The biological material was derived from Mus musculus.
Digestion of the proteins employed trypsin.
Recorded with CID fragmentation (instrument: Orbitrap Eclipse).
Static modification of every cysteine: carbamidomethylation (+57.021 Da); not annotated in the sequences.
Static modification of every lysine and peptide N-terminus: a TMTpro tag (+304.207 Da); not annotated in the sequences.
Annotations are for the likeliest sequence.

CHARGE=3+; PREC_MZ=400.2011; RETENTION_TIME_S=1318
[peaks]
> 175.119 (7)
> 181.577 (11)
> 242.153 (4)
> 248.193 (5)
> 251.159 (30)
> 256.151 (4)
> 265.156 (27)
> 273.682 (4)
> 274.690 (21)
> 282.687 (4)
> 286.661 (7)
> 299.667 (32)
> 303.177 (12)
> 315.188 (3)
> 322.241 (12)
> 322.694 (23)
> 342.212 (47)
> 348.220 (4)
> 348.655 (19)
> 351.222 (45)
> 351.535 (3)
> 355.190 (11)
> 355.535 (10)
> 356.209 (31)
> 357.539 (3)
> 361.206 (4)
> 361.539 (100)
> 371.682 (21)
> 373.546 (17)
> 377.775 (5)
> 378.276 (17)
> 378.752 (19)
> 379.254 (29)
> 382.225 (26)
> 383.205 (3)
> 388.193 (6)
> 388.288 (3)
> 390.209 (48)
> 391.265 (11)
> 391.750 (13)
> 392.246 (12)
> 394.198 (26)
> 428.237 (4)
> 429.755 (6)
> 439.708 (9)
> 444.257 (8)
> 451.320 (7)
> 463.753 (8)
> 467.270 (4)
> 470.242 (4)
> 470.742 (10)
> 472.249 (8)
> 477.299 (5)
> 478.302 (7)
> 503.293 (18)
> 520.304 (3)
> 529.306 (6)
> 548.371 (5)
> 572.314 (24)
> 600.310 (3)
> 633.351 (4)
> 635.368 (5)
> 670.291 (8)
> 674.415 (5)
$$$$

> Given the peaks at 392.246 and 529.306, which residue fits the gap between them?
The gap is 137.060, which matches histidine (H), residue mass 137.059.

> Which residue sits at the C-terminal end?
It is arginine (R).

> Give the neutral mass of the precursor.
M = (m/z − 1.00728) × 3 = 1197.581 Da.

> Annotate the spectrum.
y1 +R 175.119; y3 +GA 303.177; y4 +S 390.209; y5 +L 503.293; y6 +S(ph) 670.291; b1 +S 392.246; b2 +H 529.306; b2++ 265.156; b3++ +S(ph) 348.655; y6-H3PO4 572.314; y6-H3PO4++ 286.661; y7-H3PO4++ 355.190; b2-H2O++ 256.151; b3-H3PO4++ 299.667; b4-H3PO4++ 356.209; b5-H2O++ 439.708; b6-H3PO4++ 428.237; b7-H3PO4++ 463.753; precursor-H2O+++ 394.198

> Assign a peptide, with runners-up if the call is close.
SHS(ph)LSGAR - very high, 99%

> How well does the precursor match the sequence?
theoretical_mz=400.2015; error=-1.1 ppm.

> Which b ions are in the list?
b1, b2 and b3.

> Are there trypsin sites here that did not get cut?
No site was missed.